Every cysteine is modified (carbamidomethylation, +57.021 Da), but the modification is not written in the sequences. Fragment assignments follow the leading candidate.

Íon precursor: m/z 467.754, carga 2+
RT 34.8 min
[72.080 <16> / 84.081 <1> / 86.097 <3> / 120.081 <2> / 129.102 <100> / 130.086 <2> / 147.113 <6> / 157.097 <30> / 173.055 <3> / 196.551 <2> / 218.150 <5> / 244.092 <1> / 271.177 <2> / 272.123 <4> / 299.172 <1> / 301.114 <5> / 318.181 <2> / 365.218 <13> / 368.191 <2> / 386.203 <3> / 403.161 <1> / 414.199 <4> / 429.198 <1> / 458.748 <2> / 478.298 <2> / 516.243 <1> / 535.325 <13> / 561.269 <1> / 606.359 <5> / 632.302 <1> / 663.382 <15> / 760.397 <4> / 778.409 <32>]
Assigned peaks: 147.113 (y1) | 218.150 (y2) | 365.218 (y3) | 478.298 (y4) | 535.325 (y5) | 606.359 (y6) | 663.382 (y7) | 778.409 (y8) | 157.097 (b2) | 272.123 (b3) | 130.086 (y1-NH3) | 760.397 (y8-H2O) | 129.102 (a2) | 458.748 (precursor-H2O++) | 173.055 (internal DG) | 244.092 (internal DGA) | 299.172 (internal GAGL) | 301.114 (internal DGAG) | 318.181 (internal GLF) | 72.080 (Imm-V) | 84.081 (Imm-K-NH3) | 86.097 (Imm-L/I) | 120.081 (Imm-F)
Candidates, best first:
1) GVDGAGLFAK: 99%
Modified residues: none; Matched intensity: 93%; Bond coverage: 8 of 9; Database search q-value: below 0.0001; Observed mass: 933.493 Da; Stretches of unproven order: G1-V2

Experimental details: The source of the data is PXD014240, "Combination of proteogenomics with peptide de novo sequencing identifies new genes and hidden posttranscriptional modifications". Biological source: Sordaria macrospora. The sample: strain: R19027 (wild type); genotype: wild type; genome: PRJNA391581; material: mycelium; time: 7 days; medium: BMM liquid medium; method: trypsin digestion, pH 8. The peptides come from proteins digested with trypsin.